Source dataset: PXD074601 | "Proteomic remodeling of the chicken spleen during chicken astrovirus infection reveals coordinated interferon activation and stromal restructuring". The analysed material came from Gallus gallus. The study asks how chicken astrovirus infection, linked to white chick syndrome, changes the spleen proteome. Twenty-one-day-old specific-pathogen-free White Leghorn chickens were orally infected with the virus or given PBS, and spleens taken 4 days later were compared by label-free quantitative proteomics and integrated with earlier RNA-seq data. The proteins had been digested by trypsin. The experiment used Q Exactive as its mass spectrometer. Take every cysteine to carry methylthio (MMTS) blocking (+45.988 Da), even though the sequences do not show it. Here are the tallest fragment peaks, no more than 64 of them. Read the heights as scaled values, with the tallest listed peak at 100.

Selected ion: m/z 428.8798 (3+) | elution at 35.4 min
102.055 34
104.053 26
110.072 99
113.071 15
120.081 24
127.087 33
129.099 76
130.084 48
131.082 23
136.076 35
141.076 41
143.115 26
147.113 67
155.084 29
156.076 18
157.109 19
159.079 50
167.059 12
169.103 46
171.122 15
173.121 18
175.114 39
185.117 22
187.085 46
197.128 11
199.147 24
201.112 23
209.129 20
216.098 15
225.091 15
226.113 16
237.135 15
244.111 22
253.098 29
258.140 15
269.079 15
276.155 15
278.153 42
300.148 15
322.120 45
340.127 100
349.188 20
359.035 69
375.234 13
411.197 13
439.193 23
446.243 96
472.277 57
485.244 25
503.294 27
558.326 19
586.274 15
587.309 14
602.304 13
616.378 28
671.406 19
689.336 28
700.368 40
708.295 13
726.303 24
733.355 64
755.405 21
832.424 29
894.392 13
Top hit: LSDHVGTEPAMK - very high, 99%
PTMs: none
Chemical formula: C54H89N15O19S
Calculated mass: 1283.6180 Da
Error: -0.3 ppm
Intensity explained: 33%
Cleavages seen: 8 of 11
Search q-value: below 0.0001
Order taken from the database: S2-D3, G6-E8
Peaks accounted for:
102.055 34 imm(E)
104.053 26 imm(M)
110.072 99 imm(H)
113.071 15 none
120.081 24 none
127.087 33 none
129.099 76 none
130.084 48 none
131.082 23 none
136.076 35 none
141.076 41 none
143.115 26 none
147.113 67 y1
155.084 29 none
156.076 18 none
157.109 19 none
159.079 50 none
167.059 12 none
169.103 46 none
171.122 15 none
173.121 18 none
175.114 39 none
185.117 22 none
187.085 46 none
197.128 11 none
199.147 24 none
201.112 23 none
209.129 20 none
216.098 15 none
225.091 15 none
226.113 16 none
237.135 15 none
244.111 22 none
253.098 29 none
258.140 15 none
269.079 15 none
276.155 15 none
278.153 42 y2
300.148 15 none
322.120 45 none
340.127 100 internal SDH
349.188 20 y3
359.035 69 none
375.234 13 none
411.197 13 b8-18(2+)
439.193 23 internal SDHV
446.243 96 y4
472.277 57 none
485.244 25 y9(2+)
503.294 27 none
558.326 19 none
586.274 15 y11(2+)
587.309 14 none
602.304 13 none
616.378 28 none
671.406 19 none
689.336 28 none
700.368 40 none
708.295 13 none
726.303 24 none
733.355 64 y7
755.405 21 none
832.424 29 y8
894.392 13 none